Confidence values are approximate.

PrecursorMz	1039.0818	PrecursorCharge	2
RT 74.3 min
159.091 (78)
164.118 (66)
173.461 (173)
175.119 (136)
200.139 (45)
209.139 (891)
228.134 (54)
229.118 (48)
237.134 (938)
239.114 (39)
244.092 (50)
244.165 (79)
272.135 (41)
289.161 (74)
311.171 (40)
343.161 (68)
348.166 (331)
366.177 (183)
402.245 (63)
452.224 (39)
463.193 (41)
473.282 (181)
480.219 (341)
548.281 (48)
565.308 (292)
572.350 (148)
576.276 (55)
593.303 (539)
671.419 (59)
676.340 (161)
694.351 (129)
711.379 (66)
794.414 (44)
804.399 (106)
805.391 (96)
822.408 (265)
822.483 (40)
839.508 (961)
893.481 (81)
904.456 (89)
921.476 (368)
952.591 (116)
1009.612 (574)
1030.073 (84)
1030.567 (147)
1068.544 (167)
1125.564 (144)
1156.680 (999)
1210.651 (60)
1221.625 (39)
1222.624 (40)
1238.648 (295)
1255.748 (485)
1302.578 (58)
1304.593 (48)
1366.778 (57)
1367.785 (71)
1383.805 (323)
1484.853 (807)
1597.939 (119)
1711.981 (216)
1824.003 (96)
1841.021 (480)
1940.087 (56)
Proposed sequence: no reliable match
Neutral mass: 2076.149 Da

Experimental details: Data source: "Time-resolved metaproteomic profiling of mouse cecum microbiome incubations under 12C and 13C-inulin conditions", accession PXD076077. The digestion used trypsin. Note that the data were acquired on Orbitrap Fusion with HCD fragmentation.